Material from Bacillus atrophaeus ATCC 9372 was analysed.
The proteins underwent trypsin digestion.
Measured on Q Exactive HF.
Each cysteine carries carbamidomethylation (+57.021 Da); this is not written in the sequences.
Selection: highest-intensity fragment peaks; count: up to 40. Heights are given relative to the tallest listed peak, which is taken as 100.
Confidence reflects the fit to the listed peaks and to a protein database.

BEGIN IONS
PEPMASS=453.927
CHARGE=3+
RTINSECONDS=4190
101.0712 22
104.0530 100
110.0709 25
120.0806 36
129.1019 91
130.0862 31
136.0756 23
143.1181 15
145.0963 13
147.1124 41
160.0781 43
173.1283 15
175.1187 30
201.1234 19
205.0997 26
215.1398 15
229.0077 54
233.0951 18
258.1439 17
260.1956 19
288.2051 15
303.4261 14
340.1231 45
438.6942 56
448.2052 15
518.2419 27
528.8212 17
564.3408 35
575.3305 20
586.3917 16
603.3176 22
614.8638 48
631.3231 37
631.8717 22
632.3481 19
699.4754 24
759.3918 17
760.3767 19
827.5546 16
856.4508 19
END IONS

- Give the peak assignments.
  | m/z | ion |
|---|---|
| 104.0530 | imm. M |
| 129.1019 | y1-18 |
| 130.0862 | y1-17 |
| 147.1124 | y1 |
| 205.0997 | a2 |
| 233.0951 | b2 |
| 260.1956 | y2 |
| 528.8212 | y9(2+) |
| 564.3408 | y10(2+) |
| 586.3917 | y5 |
| 614.8638 | y11(2+) |
| 699.4754 | y6 |

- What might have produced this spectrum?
  MTANDKIVNILK (0.99)

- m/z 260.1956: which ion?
  m/z 260.1956: y2, the last 2 residues (LK), charge 1+.

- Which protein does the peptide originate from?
  quorum-quenching N-acyl-homoserine lactonase (BATR1942_12165, A0ABM5LZK0), residues 77 to 88.